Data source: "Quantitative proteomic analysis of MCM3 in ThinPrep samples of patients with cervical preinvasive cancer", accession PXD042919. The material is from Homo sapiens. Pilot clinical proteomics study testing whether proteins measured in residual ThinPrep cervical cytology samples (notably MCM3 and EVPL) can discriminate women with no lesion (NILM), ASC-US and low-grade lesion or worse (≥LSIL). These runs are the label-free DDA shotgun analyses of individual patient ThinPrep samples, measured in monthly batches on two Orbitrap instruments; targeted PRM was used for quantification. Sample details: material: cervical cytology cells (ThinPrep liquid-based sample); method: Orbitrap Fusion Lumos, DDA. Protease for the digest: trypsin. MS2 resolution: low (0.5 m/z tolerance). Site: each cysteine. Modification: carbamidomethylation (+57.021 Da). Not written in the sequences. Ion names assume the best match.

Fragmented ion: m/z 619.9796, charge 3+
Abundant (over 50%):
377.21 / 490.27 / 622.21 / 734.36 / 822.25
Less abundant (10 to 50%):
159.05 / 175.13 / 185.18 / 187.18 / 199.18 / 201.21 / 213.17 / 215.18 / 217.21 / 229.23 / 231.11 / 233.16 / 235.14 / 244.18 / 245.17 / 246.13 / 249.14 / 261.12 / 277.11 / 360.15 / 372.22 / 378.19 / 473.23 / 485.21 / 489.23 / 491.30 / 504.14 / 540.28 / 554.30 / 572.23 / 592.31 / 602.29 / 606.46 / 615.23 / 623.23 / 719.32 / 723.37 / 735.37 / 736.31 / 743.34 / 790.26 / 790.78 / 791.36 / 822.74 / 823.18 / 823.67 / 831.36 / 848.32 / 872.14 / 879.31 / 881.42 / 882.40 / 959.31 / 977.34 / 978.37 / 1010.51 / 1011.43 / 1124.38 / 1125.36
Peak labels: y1 +R at 175.13; y2 +A at 246.13; y3 +M at 377.21; y4 +L at 490.27; y6 +IM at 734.36; y7 +F at 881.42; y8 +E at 1010.51; y14^2 at 872.14; b2 +DK at 244.18; b3 +Q at 372.22; b4 +L at 485.21; b5 +S at 572.23; b6 +F at 719.32; b7 +E at 848.32; b8 +E at 977.34; b8^2 at 489.23; b9 +F at 1124.38; y4-NH3 at 473.23; y3-NH3 or b6^2 at 360.15; y3 13C at 378.19; y4 13C at 491.30; y6 13C at 735.37; y7 13C at 882.40; b8 13C at 978.37; y8 13C at 1011.43; b9 13C at 1125.36
What it could be:
  DKQLSFEEFIMLMAR (0.99)
Share of listed intensity explained: 50%; Bonds covered: 13 of 14; Protein's organism: Homo sapiens; Measured neutral mass: 1856.917 Da; Stretches of unproven order: I10-M11